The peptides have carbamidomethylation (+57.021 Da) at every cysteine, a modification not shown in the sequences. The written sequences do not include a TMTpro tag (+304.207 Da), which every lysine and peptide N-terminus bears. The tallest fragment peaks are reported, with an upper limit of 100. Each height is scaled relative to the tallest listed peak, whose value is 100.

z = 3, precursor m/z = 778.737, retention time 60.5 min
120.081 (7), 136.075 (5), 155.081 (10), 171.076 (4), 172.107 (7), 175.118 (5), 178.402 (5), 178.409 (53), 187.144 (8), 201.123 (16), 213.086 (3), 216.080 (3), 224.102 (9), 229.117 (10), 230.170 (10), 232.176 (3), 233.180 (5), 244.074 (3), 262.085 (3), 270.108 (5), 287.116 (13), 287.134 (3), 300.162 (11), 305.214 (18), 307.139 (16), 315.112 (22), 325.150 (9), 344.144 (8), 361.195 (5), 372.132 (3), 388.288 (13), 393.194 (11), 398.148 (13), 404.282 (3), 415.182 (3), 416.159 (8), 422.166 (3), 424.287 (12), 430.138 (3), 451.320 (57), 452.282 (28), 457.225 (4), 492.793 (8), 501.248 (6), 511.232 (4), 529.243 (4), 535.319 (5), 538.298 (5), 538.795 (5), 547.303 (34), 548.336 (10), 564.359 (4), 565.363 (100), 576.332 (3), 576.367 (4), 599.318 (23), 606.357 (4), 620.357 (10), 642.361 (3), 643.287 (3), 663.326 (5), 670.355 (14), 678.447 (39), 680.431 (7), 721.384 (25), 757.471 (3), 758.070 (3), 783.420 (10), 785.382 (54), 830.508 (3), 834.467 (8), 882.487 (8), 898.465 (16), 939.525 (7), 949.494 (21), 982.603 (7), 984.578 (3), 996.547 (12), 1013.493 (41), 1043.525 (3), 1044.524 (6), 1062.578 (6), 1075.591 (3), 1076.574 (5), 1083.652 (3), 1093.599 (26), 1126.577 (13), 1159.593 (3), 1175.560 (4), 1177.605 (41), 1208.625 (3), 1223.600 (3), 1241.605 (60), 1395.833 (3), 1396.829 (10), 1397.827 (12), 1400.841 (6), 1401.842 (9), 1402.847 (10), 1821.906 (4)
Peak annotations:
imm(F): 120.08
internal-PG: 155.08
internal-DI-CO: 201.12
internal-DP: 213.09
internal-DI: 229.12
internal-CT-H2O: 244.07
internal-CT: 262.09
internal-DPG: 270.11
intact tag: 305.21
internal-PGC: 315.11
internal-DID: 344.14
internal-ADID: 415.18
internal-PGCT: 416.16
a1+: 424.29
internal-DPGC: 430.14
y1+: 451.32
b1+: 452.28
internal-PGCTL: 529.24
b2-CH4SO+: 535.32
y7-H2O++: 538.30
y7-NH3++: 538.80
y7++: 547.30
y2-NH3+: 548.34
y2+: 565.36
b2+: 599.32
b3-CH4SO+: 606.36
a3+: 642.36
internal-PGCTLN: 643.29
b3+: 670.36
y3+: 678.45
b4-CH4SO+: 721.38
b4+: 785.38
b5-CH4SO+: 834.47
b5+: 898.47
y5+: 939.53
b6-CH4SO+: 949.49
y6+: 996.55
b6+: 1013.49
b7-CH4SO+: 1062.58
y7-H2O+: 1075.59
y7-NH3+: 1076.57
y7+: 1093.60
b7+: 1126.58
b8-CH4SO+: 1177.61
y8+: 1208.63
b8-H2O+: 1223.60
b8+: 1241.61
First choice: FM[Oxidation]ADIDLDPGCTLNK
Reliability: 99%
Modified residues: oxidation on M2
Monoisotopic mass: 2333.1893 Da
Matched intensity: 68%
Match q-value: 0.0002
Source protein: Threonine--tRNA ligase 1, cytoplasmic (TARS1, P26639)
Residues: 646-660
Protein's organism: Homo sapiens
Residues whose order the peaks leave open: C11-T12

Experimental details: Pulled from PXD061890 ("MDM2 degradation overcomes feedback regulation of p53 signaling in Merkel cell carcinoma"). Organism of origin: Homo sapiens. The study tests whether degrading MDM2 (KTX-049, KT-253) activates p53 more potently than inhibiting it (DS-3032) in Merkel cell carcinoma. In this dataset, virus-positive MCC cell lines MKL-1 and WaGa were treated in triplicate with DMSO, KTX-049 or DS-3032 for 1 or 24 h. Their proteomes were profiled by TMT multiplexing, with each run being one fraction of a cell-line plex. Protein digestion was performed with trypsin. Which instrument and fragmentation? Orbitrap Fusion Lumos and HCD.